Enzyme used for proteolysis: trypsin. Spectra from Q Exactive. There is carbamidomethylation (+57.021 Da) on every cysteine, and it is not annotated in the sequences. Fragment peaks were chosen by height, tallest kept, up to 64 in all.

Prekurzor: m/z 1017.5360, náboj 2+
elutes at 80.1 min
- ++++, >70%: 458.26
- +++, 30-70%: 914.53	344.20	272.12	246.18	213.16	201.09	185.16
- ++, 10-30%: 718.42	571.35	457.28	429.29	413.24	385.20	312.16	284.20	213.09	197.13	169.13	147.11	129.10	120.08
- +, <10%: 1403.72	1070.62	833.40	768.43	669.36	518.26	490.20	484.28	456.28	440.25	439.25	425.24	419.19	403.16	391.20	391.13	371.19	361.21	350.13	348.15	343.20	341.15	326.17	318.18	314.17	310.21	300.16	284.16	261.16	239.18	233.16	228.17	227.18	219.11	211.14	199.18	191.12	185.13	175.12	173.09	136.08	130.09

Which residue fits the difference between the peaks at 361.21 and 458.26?
The spacing of 97.05 matches proline (P), whose residue mass is 97.05.

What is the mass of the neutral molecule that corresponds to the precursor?
2033.057 Da. Working: subtract the proton mass 1.00728 from the m/z, then multiply by 2.

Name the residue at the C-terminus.
Lysine (K).

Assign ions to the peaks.
147.11 [y1 +K]; 246.18 [y2 +V]; 361.21 [y3 +D]; 458.26 [y4 +P]; 571.35 [y5 +L]; 718.42 [y6 +F]; 914.53 [y8 +PV]; 1070.62 [y10 +GV]; 1403.72 [y13 +SDM]; 213.16 [b2 +VI]; 284.20 [b3 +A]; 413.24 [b4 +E]; 484.28 [b5 +A]; 833.40 [b8 +FSD]; 129.10 [y1-H2O]; 130.09 [y1-NH3]; 228.17 [y2-H2O]; 343.20 [y3-H2O]; 440.25 [y4-H2O]; 185.16 [a2]; 456.28 [a5]; 169.13 [internal VP-CO]; 173.09 [internal AE-CO]; 185.13 [internal IA]; 191.12 [internal AF-CO]; 197.13 [internal VP]; 201.09 [internal AE]; 211.14 [internal LP]; 213.09 [internal PD]; 219.11 [internal AF]; 233.16 [internal FL-CO]; 261.16 [internal FL]; 272.12 [internal AEA]; 312.16 [internal PDV]; 314.17 [internal IAE]; 326.17 [internal LPD]; 344.20 [internal PVF]; 348.15 [internal EAF]; 350.13 [internal FSD]; 385.20 [internal IAEA]; 391.13 [internal SDMG]; 403.16 [internal DMGV]; 419.19 [internal AEAF]; 425.24 [internal LPDV]; 457.28 [internal PVFL]; 669.36 [internal PVFLPD]; 120.08 [imm. F]

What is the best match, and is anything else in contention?
VIAEAFSDMGVPVFLPDVK
Assignment confidence: confident